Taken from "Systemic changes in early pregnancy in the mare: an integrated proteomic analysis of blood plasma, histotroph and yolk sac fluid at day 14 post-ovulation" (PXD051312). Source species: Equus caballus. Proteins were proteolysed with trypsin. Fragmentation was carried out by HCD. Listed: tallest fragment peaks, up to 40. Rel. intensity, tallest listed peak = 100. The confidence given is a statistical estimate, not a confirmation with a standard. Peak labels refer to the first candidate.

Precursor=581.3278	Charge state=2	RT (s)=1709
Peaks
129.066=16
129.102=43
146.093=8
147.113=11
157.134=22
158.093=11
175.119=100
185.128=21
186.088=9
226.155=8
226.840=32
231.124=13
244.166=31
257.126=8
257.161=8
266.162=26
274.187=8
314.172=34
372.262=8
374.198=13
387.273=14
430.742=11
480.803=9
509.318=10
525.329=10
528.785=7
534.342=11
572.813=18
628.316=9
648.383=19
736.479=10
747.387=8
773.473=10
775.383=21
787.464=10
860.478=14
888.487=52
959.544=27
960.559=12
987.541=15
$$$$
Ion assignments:
mz,ion
175.12,y1
274.19,y2
387.27,y3
534.34,y4
648.38,y5
129.07,b2
257.13,b3
628.32,b6
775.38,b7
987.54,b9
158.09,y1-NH3
257.16,y2-NH3
787.46,y6-NH3
747.39,a7
959.54,a9
572.81,parent-NH3++
Plausible peptides:
- AGQTRNFLVR - high, 99%
Modifications: none
Formula: C50H84N18O14
Monoisotopic mass: 1160.6414 Da
Error: -0.3 ppm
Matched intensity: 42%
Backbone bonds with an ion: 7 of 9
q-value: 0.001